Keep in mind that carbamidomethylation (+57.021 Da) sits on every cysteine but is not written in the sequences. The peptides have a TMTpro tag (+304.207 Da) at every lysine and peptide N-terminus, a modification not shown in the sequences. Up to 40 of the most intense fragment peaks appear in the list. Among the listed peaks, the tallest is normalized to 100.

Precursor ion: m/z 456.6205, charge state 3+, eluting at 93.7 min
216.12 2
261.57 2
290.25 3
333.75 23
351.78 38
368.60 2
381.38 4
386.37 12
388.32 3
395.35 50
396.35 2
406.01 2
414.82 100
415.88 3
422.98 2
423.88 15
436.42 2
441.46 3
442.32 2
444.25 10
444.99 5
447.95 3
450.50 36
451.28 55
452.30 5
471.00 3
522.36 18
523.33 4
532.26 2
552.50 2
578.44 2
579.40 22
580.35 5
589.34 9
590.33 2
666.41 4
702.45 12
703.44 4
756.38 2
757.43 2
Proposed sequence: GGLGLSGAK
ID confidence: 99%
Modified residues: only the fixed ones | Formula: C48[13C]14H108N12[15N]4O17 | Precursor error: -2.4 ppm | Share of listed intensity explained: 81% | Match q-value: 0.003 | From protein: Cytochrome b-c1 complex subunit 2, mitochondrial (UQCRC2, P22695) | Protein positions: 242-250 | Measured neutral mass: 1366.840 Da | Stretches of unproven order: G1-L3
Fragment assignments: 290.25: y3^2; 333.75: y4^2; 351.78: b5^2; 381.38: y5-18^2; 386.37: b6-18^2; 395.35: b6^2; 414.82: b7-18^2; 423.88: b7^2; 451.28: y1; 452.30: y1 13C; 522.36: y2; 523.33: y2 13C; 532.26: b3; 579.40: y3; 580.35: y3 13C; 589.34: b4; 590.33: b4 13C; 666.41: y4; 702.45: b5; 703.44: b5 13C

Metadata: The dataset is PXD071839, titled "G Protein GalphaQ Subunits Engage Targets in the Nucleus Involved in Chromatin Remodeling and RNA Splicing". The sample was sourced from Homo sapiens. The sample: strain: HEK293A; material: cells; extract: streptavidin pulldown of biotinylated proteins; multiplexed conditions: Galphaq(Q209L)-TurboID, Galphaq(wild type)-TurboID, TurboID-CaaX control. Digestion protease: trypsin. Instrument used: Orbitrap Fusion. Fragmentation used: CID. Fragment m/z values are accurate only to about 0.5.